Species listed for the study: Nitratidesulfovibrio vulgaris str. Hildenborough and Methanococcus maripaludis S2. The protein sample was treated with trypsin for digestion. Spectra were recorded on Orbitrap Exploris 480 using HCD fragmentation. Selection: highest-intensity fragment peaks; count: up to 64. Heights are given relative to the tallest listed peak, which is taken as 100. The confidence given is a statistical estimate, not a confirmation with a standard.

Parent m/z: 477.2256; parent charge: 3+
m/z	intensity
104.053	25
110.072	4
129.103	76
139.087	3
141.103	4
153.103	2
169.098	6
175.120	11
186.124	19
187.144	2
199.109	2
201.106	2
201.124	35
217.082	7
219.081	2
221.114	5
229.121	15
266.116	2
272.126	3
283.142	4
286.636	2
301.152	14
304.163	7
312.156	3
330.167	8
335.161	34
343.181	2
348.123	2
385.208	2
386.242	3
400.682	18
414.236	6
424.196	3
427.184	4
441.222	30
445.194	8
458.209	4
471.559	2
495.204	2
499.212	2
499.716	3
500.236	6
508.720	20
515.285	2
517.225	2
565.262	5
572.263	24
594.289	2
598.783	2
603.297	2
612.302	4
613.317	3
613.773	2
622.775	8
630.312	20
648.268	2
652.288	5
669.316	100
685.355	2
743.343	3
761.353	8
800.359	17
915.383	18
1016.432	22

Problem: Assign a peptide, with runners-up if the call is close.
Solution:
#1 GKDITDMPMHER (confidence 99%)

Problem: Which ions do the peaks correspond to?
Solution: 669.316 [y5] | 201.124 [int(DI-CO)] | 335.161 [y5 2+] | 441.222 [y3] | 104.053 [immonium M] | 572.263 [y4] | 1016.432 [y8] | 630.312 [b6] | 508.720 [y8 2+] | 186.124 [b2] | 400.682 [y6 2+] | 915.383 [y7] | 800.359 [y6] | 229.121 [int(DI)] | 301.152 [b3] | 175.120 [y1] | 622.775 [y10 2+] | 761.353 [b7] | 445.194 [int(DITD)] | 330.167 [int(DIT)] | 304.163 [y2] | 217.082 [int(TD)] | 414.236 [b4] | 169.098 [b2-NH3] | 565.262 [y9 2+] | 221.114 [y3 2+] | 652.288 [y5-NH3] | 110.072 [immonium H] | 283.142 [b3-H2O] | 612.302 [b6-H2O] | 499.716 [y8-H2O 2+] | 386.242 [a4] | 312.156 [int(DIT-H2O)] | 743.343 [b7-H2O] | 424.196 [y3-NH3] | 613.773 [y10-H2O 2+] | 515.285 [b5] | 348.123 [int(TDM)] | 199.109 [b4-NH3 2+] | 286.636 [y4 2+] | 495.204 [int(PMHE)]

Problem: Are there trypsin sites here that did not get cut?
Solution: 1, after K2.

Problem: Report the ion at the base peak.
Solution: m/z 669.316 corresponds to y5, i.e. the last 5 residues (PMHER), charge 1+.